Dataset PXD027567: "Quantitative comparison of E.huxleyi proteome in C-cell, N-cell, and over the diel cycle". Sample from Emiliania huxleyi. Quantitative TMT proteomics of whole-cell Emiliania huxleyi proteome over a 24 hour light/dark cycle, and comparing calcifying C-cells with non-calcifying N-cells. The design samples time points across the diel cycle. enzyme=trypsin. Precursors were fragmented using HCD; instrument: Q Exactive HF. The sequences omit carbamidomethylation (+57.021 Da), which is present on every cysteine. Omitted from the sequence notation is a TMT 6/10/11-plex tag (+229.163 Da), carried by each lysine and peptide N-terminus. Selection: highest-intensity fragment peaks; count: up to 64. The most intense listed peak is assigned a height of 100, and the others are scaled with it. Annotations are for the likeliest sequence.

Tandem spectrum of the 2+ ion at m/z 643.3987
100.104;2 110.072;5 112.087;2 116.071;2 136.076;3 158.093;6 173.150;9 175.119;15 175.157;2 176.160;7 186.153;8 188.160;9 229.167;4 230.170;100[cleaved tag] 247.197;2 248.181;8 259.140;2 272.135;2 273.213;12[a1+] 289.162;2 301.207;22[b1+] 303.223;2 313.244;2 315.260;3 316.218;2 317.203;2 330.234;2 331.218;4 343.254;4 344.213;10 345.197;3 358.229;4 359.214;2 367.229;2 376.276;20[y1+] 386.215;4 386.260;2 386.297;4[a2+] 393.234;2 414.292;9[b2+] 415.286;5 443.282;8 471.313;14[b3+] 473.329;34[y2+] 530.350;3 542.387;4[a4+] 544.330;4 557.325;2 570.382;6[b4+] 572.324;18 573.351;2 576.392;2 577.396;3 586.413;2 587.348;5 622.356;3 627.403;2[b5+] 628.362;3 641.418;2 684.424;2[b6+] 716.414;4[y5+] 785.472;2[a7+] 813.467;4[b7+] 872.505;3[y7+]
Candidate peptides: {"ALGVGGEPK": 0.99}
Precursor mass error: +1.6 ppm